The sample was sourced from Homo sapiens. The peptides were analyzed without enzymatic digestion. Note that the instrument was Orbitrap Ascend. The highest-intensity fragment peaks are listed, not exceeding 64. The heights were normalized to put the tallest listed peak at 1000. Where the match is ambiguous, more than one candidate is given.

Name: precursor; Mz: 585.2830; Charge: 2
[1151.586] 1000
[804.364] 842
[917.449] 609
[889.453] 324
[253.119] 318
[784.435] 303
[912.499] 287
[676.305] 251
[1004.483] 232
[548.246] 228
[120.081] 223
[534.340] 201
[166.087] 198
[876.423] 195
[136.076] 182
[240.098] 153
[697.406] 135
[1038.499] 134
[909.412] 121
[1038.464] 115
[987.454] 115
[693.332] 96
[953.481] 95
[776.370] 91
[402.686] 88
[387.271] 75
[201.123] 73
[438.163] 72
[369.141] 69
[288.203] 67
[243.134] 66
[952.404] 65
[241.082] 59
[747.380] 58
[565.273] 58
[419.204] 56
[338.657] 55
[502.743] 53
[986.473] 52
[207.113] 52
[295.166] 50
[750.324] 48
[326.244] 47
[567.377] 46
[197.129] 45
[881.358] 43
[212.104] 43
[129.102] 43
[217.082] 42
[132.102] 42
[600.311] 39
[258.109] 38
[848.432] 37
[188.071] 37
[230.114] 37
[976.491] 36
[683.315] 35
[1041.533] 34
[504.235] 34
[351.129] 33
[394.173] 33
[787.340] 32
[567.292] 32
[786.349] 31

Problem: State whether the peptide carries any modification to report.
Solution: No, none.

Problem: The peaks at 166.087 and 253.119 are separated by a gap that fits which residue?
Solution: Measured gap 87.032 versus residue mass 87.032: a match to serine (S).

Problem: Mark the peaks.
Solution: y1 = 166.087; y2 = 253.119; b3 = 419.204; b4 = 548.246; b5 = 676.305; b5++ = 338.657; b6 = 804.364; b6++ = 402.686; b7 = 917.449; b8 = 1004.483; b8++ = 502.743; b6-H2O = 786.349; b6-NH3 = 787.340; b6-NH3++ = 394.173; b8-H2O = 986.473; b8-NH3 = 987.454; a6 = 776.370; a7 = 889.453; a8 = 976.491; LS internal = 201.123; imm. F = 120.081

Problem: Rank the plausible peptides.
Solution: RDFEQQLSF (prob. 99%)
Probably mixed in: QEQSYFVRL, charge 2, m/z 585.30; its peaks: y1 = 132.102; b2 = 258.109; y2 = 288.203; y3 = 387.271; y4 = 534.340; y5 = 697.406; y6 = 784.435; y7 = 912.499; b8 = 1038.499; y8 = 1041.533